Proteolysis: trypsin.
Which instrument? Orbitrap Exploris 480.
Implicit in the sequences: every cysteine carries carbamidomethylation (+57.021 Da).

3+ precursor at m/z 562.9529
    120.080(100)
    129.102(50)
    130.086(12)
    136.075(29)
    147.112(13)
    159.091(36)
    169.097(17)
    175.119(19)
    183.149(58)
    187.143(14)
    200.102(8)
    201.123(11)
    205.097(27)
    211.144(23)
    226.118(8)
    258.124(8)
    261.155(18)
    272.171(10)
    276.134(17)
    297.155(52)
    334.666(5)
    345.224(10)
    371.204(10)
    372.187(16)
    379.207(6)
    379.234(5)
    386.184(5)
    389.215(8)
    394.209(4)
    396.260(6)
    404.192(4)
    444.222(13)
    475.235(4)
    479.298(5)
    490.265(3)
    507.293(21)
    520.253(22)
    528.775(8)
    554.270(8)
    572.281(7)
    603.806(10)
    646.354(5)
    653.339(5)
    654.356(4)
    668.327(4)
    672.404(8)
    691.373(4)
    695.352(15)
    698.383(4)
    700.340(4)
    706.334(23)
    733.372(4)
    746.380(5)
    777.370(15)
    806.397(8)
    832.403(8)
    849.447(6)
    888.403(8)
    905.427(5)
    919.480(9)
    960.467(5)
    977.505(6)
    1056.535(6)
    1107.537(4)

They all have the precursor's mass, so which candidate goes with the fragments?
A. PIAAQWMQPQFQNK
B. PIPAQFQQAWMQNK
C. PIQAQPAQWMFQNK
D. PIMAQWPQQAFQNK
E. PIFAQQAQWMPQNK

B, i.e. PIPAQFQQAWMQNK.

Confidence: confident
Interpreted peaks: 147.112 (y(1)), 261.155 (y(2)), 389.215 (y(3)), 520.253 (y(4)), 706.334 (y(5)), 777.370 (y(6)), 905.427 (y(7)), 211.144 (b(2)), 379.234 (b(4)), 507.293 (b(5)), 654.356 (b(6)), 129.102 (y(1)-H2O), 130.086 (y(1)-NH3), 371.204 (y(3)-H2O), 372.187 (y(3)-NH3), 888.403 (y(7)-NH3), 490.265 (b(5)-NH3), 183.149 (a(2)), 479.298 (a(5)), 169.097 (int PA), 200.102 (int AQ), 258.124 (int AW), 276.134 (int QF), 297.155 (int PAQ), 386.184 (int QAW), 404.192 (int QFQ), 444.222 (int PAQF), 572.281 (int PAQFQ), 700.340 (int PAQFQQ), 120.080 (immonium F), 159.091 (immonium W)